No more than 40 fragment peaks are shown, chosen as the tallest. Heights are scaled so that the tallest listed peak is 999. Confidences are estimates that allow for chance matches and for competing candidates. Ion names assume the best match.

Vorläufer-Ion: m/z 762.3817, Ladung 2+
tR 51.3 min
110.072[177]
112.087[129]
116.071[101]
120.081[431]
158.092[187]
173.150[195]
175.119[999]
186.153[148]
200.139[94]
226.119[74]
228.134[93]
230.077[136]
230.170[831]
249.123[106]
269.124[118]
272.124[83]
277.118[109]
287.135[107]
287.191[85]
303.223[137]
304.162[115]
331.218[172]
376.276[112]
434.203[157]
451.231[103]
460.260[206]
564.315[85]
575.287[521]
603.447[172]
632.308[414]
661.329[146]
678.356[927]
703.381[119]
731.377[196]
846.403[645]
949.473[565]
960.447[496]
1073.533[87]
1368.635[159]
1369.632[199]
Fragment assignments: y1 +R = 175.119, y2 +E = 304.162, y3 +F = 451.231, y4 +L = 564.315, y5 +N = 678.356, y8 +GVD = 949.473, b1 +[+229.1629]-T = 331.218, b2 +E = 460.260, b3 +D = 575.287, b4 +G = 632.308, b5 +V = 731.377, b6 +D = 846.403, b7 +N = 960.447, b8 +L = 1073.533, y1-NH3 = 158.092, y2-NH3 = 287.135, y3-NH3 = 434.203, y5-NH3 = 661.329, a1 = 303.223, a5 = 703.381, internal NL-CO = 200.139, internal NL = 228.134, internal DN = 230.077, internal FE-CO = 249.123, internal DGV = 272.124, internal FE = 277.118, immonium R-NH3 = 112.087, immonium F = 120.081, cleaved tag = 230.170
Best match: [+229.1629]-TEDGVDNLFER (99%)
Modifications: a TMT 6/10/11-plex tag on the N-terminus | Chemical formula: C62[13C]4H103N16[15N]O24 | Precursor mass error: +1.4 ppm | Bond coverage: 10 of 10 | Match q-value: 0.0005 | Species: Pisum sativum | Neutral mass: 1522.749 Da | Stretches of unproven order: none

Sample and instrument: The sample was sourced from Lathyrus oleraceus subsp. oleraceus. Sample details: material: seed protein isolate. Digest: trypsin. Acquisition: HCD on Q Exactive.